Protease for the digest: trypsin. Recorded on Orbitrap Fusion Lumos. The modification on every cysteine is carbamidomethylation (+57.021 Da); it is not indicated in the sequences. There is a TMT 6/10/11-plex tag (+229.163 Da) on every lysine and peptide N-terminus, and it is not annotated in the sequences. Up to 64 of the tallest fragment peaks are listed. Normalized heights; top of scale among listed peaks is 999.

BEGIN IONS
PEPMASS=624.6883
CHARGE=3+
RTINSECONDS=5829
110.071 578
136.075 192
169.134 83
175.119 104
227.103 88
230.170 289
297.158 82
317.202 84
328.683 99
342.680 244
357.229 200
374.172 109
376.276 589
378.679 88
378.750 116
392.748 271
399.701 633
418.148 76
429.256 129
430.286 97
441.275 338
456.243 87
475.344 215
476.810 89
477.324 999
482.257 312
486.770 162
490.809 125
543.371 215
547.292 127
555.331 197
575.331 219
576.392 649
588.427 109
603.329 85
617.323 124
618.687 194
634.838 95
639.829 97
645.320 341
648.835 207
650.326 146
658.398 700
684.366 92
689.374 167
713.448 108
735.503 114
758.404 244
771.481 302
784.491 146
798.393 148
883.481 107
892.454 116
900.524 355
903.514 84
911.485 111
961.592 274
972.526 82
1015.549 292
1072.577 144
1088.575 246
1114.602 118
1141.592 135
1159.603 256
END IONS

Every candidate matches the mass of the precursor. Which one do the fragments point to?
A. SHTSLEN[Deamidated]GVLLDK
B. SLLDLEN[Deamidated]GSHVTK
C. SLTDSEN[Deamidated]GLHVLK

B, namely SLLDLEN[Deamidated]GSHVTK. Totals of matched b and y ions: 3 for A, 18 for B and 4 for C.

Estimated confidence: 0.99
Matched peaks: imm(H) (110.071); cleaved tag (230.170); b(1) (317.202); y(4)++ (357.229); y(1) (376.276); y(6)++ (429.256); b(2) (430.286); y(2) (477.324); y(7)++ (486.770); b(3) (543.371); y(3) (576.392); prec-H2O+++ (618.687); b(10)-H2O++ (639.829); b(10)++ (648.835); b(4) (658.398); y(4) (713.448); b(5) (771.481); b(6) (900.524); y(7) (972.526); b(7) (1015.549); b(8) (1072.577); b(9)-H2O (1141.592); b(9) (1159.603)